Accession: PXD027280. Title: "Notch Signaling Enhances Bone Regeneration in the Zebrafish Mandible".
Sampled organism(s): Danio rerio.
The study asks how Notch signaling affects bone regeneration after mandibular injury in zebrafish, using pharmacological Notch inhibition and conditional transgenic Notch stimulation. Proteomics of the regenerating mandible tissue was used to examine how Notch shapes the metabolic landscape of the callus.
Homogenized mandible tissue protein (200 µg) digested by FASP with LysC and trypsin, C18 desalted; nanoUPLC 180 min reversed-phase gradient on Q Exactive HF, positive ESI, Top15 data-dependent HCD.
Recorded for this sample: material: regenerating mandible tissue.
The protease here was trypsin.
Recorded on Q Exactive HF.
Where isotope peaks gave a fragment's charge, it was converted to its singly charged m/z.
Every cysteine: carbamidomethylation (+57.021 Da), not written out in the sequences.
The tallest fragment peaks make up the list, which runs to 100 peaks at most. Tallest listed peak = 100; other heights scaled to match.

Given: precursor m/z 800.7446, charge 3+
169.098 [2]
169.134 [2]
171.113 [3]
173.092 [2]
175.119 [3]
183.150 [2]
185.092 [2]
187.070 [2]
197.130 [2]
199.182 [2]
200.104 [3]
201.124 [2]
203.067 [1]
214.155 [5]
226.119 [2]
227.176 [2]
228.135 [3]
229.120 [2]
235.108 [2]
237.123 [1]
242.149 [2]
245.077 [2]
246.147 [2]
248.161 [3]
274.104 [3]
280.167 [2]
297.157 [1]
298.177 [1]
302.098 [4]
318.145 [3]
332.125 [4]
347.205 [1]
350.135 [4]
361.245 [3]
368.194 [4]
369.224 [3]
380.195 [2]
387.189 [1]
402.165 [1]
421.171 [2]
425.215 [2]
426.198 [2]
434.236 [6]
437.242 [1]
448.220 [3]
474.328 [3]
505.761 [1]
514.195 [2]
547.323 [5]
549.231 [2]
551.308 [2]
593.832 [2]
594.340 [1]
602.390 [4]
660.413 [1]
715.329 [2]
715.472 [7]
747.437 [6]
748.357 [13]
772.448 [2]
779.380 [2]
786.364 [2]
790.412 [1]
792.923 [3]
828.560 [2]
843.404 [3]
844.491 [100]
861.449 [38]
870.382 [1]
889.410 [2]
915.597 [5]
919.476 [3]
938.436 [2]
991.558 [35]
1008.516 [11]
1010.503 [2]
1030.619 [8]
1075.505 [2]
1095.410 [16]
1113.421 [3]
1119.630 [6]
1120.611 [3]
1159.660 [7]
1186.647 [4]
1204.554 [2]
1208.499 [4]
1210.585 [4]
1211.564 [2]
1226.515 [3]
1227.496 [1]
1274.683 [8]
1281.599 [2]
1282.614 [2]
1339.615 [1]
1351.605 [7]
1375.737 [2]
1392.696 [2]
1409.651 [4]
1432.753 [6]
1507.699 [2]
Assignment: APAQGPPEIFSDAQFPSLLSTAR
How sure: 0.99
Close rivals: none in contention
Theoretical neutral mass: 2399.2121 Da
Error: -0.1 ppm
Protein's organism: Danio rerio
Precursor neutral mass: 2399.212 Da
Residues whose order the peaks leave open: A1-P2, A3-Q4, P6-E8, S11-D12, T21-A22
Peak annotations: {"844.491": "y8", "861.449": "b9", "991.558": "y9", "748.357": "b8", "1008.516": "b10", "747.437": "y7", "1119.630": "y10", "434.236": "y4", "547.323": "y5", "1210.585": "b12", "350.135": "internal FSD", "368.194": "b4", "332.125": "internal FSD-H2O", "200.104": "internal AQ", "175.119": "y1", "274.104": "internal SDA", "169.098": "b2", "185.092": "internal PS", "199.182": "internal LL-CO", "173.092": "internal TA", "425.215": "b5", "201.124": "internal SL", "1281.599": "b13", "235.108": "internal FS", "280.167": "internal PSL-H2O", "380.195": "internal QGPP", "227.176": "internal LL", "187.070": "internal DA", "421.171": "internal FSDA", "551.308": "y10-H2O²⁺", "298.177": "internal PSL", "297.157": "internal PAQ", "402.165": "internal SDAQ", "203.067": "internal SD", "347.205": "y3", "437.242": "internal PPEI", "660.413": "y6"}